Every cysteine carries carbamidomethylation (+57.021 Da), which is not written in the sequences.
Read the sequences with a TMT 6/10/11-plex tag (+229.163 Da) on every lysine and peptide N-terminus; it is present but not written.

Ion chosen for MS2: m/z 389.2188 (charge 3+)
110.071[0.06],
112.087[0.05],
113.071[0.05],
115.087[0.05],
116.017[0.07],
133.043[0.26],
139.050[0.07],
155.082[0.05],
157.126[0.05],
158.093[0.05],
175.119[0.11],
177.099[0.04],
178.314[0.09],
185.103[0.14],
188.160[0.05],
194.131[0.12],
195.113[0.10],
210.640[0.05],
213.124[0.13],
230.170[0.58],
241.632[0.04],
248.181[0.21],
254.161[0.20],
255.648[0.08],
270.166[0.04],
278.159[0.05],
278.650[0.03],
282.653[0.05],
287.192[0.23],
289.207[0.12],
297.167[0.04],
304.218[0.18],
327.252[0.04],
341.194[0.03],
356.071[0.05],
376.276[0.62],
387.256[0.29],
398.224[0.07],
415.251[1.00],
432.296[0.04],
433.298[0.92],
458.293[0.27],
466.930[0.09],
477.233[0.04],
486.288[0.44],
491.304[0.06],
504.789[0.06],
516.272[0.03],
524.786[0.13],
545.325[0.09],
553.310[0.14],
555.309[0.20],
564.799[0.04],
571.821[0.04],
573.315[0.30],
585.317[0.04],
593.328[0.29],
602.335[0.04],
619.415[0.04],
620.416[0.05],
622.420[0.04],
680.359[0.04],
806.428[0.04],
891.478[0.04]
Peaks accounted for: 376.276 = y1, 433.298 = y2, 593.328 = y3, 297.167 = y3²⁺, 680.359 = y4, 287.192 = b1, 415.251 = b2, 486.288 = b3, 573.315 = b4, 398.224 = b2-NH3, 555.309 = b4-H2O, 387.256 = a2, 458.293 = a3, 545.325 = a4, 133.043 = imm C(cam), 230.170 = cleaved tag
Candidates:
  GQASCGK (prob. 99%)
PTMs: only the fixed ones
Molecular formula: C42[13C]8H86N12[15N]2O15S
Error: +1.6 ppm
Matched intensity: 62%
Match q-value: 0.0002
Precursor neutral mass: 1164.635 Da
Residues whose order the peaks leave open: none

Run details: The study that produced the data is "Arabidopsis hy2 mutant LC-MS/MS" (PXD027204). The sample derives from Arabidopsis thaliana. Seedlings lysed in urea/SDS buffer, FASP digestion, TMT6 labelling, offline pre-fractionation on Ultimate 3000, nano-LC-MS/MS on Orbitrap Fusion Lumos with EASY-nLC; Proteome Discoverer 2.1 and Scaffold Q+. Recorded for this sample: strain: Col-4; material: seedlings; genotype: wild type; medium: half-strength Murashige and Skoog, 1% sucrose, agar; fraction: 5. Protein digestion was performed with trypsin. Acquisition: HCD on Orbitrap Fusion Lumos.